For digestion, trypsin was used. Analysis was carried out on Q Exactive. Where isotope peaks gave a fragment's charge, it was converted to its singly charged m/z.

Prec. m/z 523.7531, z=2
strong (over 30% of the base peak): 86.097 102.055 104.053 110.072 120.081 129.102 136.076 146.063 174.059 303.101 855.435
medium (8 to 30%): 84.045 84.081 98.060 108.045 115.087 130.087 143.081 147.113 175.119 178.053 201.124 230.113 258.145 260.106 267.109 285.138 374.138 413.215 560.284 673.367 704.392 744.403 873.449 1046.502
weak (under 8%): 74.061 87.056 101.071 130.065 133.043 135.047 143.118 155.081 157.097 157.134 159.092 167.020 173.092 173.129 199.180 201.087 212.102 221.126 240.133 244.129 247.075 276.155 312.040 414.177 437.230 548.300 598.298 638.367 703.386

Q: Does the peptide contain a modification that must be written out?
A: Yes, the following: acetylation on the N-terminus.

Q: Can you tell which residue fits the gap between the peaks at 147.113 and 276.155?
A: A residue mass of 129.043, that of glutamate (E), matches the observed gap of 129.042.

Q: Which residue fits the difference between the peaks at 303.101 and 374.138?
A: Subtraction gives 71.037, which matches the residue mass of alanine (A) (71.037).

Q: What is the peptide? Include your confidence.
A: [Acetyl]-MEAIFHEK
Certainty: confident, 99%

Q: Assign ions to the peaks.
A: 147.113 is y1 | 276.155 is y2 | 413.215 is y3 | 560.284 is y4 | 673.367 is y5 | 744.403 is y6 | 873.449 is y7 | 437.230 is y7 2+ | 174.059 is b1 | 303.101 is b2 | 374.138 is b3 | 129.102 is y1-H2O | 130.087 is y1-NH3 | 258.145 is y2-H2O | 855.435 is y7-H2O | 146.063 is a1 | 1046.502 is precursor | 173.092 is EA-CO internal | 201.087 is EA internal | 267.109 is HE internal | 414.177 is FHE internal | 84.045 is immonium E-H2O | 84.081 is immonium K-NH3 | 86.097 is immonium L/I | 102.055 is immonium E | 104.053 is immonium M | 110.072 is immonium H | 120.081 is immonium F

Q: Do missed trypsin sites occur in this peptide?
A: Missed cleavages: none.

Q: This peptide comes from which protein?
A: ubiquitinyl hydrolase 1 (NEMVEDRAFT_v1g34645, A7RMD5), residues 1 to 8.

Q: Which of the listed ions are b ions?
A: b1, b2 and b3.

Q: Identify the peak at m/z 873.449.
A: That peak, m/z 873.449, is y7: the last 7 residues (EAIFHEK), charge 1+.